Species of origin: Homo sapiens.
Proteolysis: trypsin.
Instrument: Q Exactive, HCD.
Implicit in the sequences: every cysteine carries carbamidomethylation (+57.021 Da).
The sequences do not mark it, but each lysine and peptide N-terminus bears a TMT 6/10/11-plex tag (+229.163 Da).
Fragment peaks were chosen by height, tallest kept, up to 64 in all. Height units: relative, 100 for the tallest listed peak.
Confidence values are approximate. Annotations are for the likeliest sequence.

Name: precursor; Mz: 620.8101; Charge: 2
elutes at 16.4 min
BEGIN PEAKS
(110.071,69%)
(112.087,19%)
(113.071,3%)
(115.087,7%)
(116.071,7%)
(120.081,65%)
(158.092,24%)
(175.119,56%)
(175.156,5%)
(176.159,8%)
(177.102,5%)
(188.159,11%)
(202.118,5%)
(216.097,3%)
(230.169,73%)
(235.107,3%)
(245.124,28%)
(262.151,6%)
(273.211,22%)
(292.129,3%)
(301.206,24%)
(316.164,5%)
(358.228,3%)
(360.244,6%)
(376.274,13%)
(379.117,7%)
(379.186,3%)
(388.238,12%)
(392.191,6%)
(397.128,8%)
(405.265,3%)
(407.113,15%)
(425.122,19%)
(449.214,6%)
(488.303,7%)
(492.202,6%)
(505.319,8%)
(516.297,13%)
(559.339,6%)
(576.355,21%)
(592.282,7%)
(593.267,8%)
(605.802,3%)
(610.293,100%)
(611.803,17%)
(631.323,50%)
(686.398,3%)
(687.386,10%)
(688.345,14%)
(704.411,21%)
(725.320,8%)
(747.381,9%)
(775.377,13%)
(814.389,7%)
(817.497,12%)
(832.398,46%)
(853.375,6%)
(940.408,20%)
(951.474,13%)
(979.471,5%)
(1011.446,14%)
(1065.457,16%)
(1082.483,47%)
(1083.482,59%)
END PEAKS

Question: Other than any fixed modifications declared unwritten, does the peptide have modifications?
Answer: No, there is none to report.

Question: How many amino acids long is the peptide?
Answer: Length: 10 residues.

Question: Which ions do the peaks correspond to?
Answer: y1 (175.119); y2 (262.151); y6 (610.293); y7 (725.320); y8 (853.375); y9 (940.408); b1 (301.206); b2 (388.238); b3 (516.297); b4 (631.323); b5 (688.345); b6 (775.377); b7 (832.398); b8 (979.471); y1-NH3 (158.092); y2-NH3 (245.124); y3-NH3 (392.191); y4-NH3 (449.214); y6-H2O (592.282); y6-NH3 (593.267); b7-H2O (814.389); a1 (273.211); a2 (360.244); a3 (488.303); a6 (747.381); a8 (951.474); precursor-H2O(2+) (611.803); int(SQ) (216.097); int(FS) (235.107); int(SGF) (292.129); imm R-NH3 (112.087); imm F (120.081); tag ion (230.169)

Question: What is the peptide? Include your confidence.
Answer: ASQDGSGFSR
Assignment confidence: secure, 99%

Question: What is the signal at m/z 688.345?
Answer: m/z: 688.345 | Ion: b5 | Description: the first 5 residues (ASQDG), charge 1+

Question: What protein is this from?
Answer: Zinc finger protein 318 (ZNF318, Q5VUA4), residues 500 to 509.

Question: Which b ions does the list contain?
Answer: b1, b2, b3, b4, b5, b6, b7 and b8.

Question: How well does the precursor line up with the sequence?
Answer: The m/z should be 620.8096 in theory, so the error is +0.8 ppm.